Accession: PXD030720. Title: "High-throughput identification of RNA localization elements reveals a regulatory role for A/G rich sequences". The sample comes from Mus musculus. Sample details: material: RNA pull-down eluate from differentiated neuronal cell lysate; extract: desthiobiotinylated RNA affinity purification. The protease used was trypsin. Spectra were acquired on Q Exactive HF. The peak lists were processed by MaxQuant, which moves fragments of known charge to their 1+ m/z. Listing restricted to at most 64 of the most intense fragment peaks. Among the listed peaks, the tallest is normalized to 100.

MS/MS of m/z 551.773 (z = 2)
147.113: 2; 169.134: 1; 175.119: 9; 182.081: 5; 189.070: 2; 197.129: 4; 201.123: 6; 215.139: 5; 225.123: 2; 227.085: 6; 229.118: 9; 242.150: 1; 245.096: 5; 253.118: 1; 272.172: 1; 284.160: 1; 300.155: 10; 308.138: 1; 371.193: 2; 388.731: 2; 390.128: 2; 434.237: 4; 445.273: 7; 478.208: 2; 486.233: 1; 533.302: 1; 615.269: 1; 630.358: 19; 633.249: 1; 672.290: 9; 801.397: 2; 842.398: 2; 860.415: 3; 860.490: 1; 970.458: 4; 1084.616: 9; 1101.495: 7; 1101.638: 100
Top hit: ELDDPVTSAR
Est. probability: 99%
Not ruled out: -
Modified residues: none
Formula: C45H75N13O19
Calculated monoisotopic mass: 1101.5302 Da
Bond coverage: 5 of 9
Protein's organism: Mus musculus
Residues the ladder does not order: E1-L2, T7-A9
What each peak is: 175.12 y1 | 215.14 a2 | 225.12 b2-H2O | 434.24 y4 | 533.30 y5 | 630.36 y6 | 842.40 y8-H2O | 860.42 y8